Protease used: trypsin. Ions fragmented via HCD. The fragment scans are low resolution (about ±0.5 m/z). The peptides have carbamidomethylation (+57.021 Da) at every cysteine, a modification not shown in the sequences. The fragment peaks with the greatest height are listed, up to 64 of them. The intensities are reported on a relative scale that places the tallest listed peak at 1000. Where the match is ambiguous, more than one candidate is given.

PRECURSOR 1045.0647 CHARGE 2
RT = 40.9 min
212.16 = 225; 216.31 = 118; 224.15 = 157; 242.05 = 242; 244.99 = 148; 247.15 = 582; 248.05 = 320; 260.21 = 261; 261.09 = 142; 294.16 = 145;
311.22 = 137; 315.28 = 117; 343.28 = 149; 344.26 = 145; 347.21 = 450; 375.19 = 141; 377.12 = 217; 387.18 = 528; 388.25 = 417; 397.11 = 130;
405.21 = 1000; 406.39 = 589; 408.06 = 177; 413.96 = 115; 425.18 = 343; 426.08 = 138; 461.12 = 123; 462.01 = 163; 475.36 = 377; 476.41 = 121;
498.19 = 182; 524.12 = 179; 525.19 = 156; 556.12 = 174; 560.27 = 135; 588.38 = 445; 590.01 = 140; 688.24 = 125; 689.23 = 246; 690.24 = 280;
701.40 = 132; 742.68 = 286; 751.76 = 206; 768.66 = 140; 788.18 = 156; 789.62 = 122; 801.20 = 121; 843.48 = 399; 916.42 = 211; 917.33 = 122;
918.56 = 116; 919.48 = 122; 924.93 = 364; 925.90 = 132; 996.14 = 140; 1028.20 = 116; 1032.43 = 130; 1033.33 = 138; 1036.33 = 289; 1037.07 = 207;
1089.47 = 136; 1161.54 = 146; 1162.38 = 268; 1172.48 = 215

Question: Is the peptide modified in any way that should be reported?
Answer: Negative.

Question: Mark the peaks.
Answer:
224.15,b2-H2O
242.05,b2
260.21,y2
347.21,y3
377.12,a3
387.18,b3-H2O
405.21,b3
475.36,y4
476.41,y4 13C
588.38,y5
689.23,y6
924.93,y17²⁺
1032.43,y9
1036.33,precursor-H2O²⁺
1161.54,y10
1172.48,b11

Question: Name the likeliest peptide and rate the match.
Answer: KLYPNGGVVEDEVTLQSIK
Conf.: 99%

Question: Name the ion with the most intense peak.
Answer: m/z: 405.21 | Ion: b3 | Description: the first 3 residues (KLY), charge 1+

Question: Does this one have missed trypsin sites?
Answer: 1: after K1.

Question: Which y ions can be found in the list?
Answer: y2, y3, y4, y5, y6, y9, y10 and y17.

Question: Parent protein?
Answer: DNA-directed RNA polymerase subunit beta (rpoB, P37870), residues 330 to 348.